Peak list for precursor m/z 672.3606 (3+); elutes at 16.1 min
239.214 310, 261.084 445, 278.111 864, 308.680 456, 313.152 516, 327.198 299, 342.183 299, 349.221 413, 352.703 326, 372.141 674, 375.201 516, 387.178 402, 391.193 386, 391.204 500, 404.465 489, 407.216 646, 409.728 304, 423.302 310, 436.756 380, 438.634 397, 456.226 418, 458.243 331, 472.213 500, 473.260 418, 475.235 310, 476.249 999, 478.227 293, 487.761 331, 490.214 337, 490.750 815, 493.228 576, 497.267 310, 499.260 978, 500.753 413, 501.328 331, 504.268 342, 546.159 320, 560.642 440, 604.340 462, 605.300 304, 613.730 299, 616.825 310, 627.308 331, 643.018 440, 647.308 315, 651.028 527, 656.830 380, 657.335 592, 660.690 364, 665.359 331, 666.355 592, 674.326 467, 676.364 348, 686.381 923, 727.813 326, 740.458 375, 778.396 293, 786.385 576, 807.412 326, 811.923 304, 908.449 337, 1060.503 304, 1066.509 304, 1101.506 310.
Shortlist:
1) KTFNLVVSEPSHTAIM[Oxidation]PK (0.90)
Chemical formula: C90H147N23O27S; Calculated mass: 2014.0557 Da; Explained intensity: 31%; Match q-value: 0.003; Precursor neutral mass: 2014.060 Da
Assigned peaks: a3 at 349.221, int. FNL at 375.201, y3 at 391.204, y7²⁺ at 407.216, int. TFNL at 476.249, y9-NH3²⁺ at 490.750, y9²⁺ at 499.260, b5 at 604.340, precursor-CH4SO³⁺ at 651.028, y12²⁺ at 656.830, y12²⁺ 13C at 657.335, precursor-H2O³⁺ at 666.355, y6 at 676.364, b6-NH3 at 686.381

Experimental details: Sample source (organism): Chromera velia. Sample details: extract: in-gel tryptic digest. The sample was digested using trypsin. The experiment used timsTOF SCP as its mass spectrometer.